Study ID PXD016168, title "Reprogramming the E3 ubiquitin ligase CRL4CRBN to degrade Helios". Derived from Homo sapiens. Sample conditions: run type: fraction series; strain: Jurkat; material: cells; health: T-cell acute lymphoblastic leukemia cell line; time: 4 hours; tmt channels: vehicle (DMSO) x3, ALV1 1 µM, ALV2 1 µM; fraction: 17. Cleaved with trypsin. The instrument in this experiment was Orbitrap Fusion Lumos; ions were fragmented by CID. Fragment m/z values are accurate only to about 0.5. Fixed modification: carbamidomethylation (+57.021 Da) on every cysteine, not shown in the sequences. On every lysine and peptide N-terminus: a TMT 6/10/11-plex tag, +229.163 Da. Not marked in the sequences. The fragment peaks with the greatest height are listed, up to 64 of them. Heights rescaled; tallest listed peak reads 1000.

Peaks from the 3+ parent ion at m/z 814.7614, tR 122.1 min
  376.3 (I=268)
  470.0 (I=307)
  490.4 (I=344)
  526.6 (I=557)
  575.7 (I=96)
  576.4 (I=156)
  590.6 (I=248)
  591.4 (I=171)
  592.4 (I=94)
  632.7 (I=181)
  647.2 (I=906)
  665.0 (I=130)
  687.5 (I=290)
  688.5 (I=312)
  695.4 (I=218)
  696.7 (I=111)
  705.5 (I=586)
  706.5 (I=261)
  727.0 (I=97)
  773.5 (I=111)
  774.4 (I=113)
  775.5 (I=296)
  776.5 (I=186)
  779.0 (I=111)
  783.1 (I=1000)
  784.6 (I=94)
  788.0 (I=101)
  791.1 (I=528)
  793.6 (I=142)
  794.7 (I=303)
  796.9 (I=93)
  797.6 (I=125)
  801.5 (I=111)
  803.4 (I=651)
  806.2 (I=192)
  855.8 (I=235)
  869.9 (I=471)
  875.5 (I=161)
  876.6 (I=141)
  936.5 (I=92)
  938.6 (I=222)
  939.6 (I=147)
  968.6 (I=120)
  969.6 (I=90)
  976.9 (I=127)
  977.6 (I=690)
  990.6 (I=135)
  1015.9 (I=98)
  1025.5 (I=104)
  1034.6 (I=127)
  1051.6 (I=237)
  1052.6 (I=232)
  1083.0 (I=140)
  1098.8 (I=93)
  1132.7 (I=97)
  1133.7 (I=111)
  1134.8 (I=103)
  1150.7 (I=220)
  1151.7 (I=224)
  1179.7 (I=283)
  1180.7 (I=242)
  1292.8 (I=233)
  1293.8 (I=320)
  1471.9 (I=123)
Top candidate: SSTAAQYLQICDGINTNK 0.99
Formula: C98[13C]8H174N26[15N]2O35S | Calculated monoisotopic mass: 2441.2626 Da | Share of listed intensity explained: 53% | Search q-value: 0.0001 | Organism: Homo sapiens | Stretches of unproven order: S1-A4, A5-Q6, G13-I14
Marked peaks:
  647.2 b10^2
  705.5 y4
  526.6 b8^2
  869.9 b14^2
  490.4 y2
  688.5 y4-NH3
  470.0 b7^2
  775.5 b6
  687.5 y10-H2O^2 or y4-H2O
  1179.7 b9
  376.3 y1
  706.5 y4+i
  590.6 b9^2
  1180.7 b9+i
  1051.6 b8
  1292.8 b10
  938.6 b7
  1150.7 y8
  776.5 b6+i
  632.7 y9^2
  591.4 y3
  875.5 y6
  576.4 b4
  939.6 b7+i
  990.6 y7
  696.7 y10^2
  801.5 y5-NH3
  1133.7 y8-NH3
  727.0 b11^2
  784.6 b12^2